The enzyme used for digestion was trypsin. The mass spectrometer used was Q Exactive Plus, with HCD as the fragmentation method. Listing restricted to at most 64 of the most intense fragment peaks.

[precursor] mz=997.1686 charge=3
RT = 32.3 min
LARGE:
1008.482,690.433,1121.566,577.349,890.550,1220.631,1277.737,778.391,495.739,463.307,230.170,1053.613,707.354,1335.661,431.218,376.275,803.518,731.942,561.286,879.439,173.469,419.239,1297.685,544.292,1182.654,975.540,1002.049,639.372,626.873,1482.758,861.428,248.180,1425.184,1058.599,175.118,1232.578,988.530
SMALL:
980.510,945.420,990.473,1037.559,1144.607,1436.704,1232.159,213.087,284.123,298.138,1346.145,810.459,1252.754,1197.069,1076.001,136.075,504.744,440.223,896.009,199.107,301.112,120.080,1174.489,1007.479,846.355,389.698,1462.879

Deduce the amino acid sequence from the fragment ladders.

The precursor, m/z 997.1686 with charge state 3+, has neutral mass 2988.484 Da.

y ladder (C-terminus first), start = water + proton (19.018):
y1 376.275: +357.257 = K(+229.16)
y2 463.307: +87.032 = S
y3 577.349: +114.042 = N
y4 690.433: +113.084 = L/I
y5 803.518: +113.085 = L/I
y6 890.550: +87.032 = S
y7 1053.613: +163.063 = Y
y8 1182.654: +129.041 = E
y9 1297.685: +115.031 = D
y11 1482.758: +185.073 = a gap consistent with A + N, or G + Q
Mass difference, last y ion to MH+: 1506.73 = an unassigned stretch

The b-ion series, read from the N-terminus, with a start of 1.007 (one proton):
b 544.292: +543.285 = a gap consistent with Q + W, after taking off the terminal +229.16
b 707.354: +163.062 = Y
b 778.391: +71.037 = A
b 879.439: +101.048 = T
b 1008.482: +129.043 = E
b 1121.566: +113.084 = L/I
b 1220.631: +99.065 = V
b 1335.661: +115.030 = D
b 1436.704: +101.043 = T

b 1436.704 plus y 1482.758 differs from the neutral mass plus two protons by 71.04 = A

From these steps alone: (543.285 Da)YATELVDTA(185.073 Da)DEYSLLNSK(tmt). Read L as L or I.

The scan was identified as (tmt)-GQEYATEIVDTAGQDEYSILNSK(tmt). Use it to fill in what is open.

543.285: (tmt)-GQE, 543.286 by calculation
185.073: GQ, 185.080 by calculation
Its calculated mass is 2988.497 Da, and the precursor gives 2988.484.

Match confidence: confident, 99%
Annotated peaks:
- y1, 376.275
- y2, 463.307
- y3, 577.349
- y4, 690.433
- y5, 803.518
- y6, 890.550
- y7, 1053.613
- y8, 1182.654
- y9, 1297.685
- y11, 1482.758
- b3, 544.292
- b4, 707.354
- b5, 778.391
- b6, 879.439
- b7, 1008.482
- b8, 1121.566
- b9, 1220.631
- b10, 1335.661
- b11, 1436.704
- b6-H2O, 861.428
- b7-H2O, 990.473
- internal GQD, 301.112
- imm Y, 136.075
- tag ion, 230.170